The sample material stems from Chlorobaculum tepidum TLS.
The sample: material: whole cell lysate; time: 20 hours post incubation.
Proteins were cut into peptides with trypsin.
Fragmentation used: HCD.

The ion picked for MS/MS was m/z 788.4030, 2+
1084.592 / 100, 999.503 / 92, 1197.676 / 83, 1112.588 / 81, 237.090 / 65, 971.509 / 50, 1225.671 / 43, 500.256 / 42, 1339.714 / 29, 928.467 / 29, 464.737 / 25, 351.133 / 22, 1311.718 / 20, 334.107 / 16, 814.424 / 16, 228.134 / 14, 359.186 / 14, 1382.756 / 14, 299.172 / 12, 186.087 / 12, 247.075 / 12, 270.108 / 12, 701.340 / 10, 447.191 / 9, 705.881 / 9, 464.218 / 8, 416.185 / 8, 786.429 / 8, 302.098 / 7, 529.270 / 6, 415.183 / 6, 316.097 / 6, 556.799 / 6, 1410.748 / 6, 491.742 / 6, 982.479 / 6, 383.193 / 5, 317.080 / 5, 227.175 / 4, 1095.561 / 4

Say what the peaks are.
ion	m/z
a11	1084.592
b10	999.503
a12	1197.676
b11	1112.588
y2	237.090
a10	971.509
b12	1225.671
b10^2	500.256
b13	1339.714
b9	928.467
b9^2	464.737
y3	351.133
a13	1311.718
y3-NH3	334.107
b8	814.424
LN internal	228.134
b3	359.186
a14	1382.756
LNA internal	299.172
NA internal	186.087
b7	701.340
y4-NH3	447.191
b14^2	705.881
y4	464.218
a8	786.429
b11^2	556.799
b14	1410.748
b10-NH3^2	491.742
b10-NH3	982.479
II internal	227.175
b11-NH3	1095.561

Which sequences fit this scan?
AMRPSGTLNAIINAM[Oxidation]
Certainty: high, 99%
Could also be: none found

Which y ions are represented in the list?
y2, y3 and y4.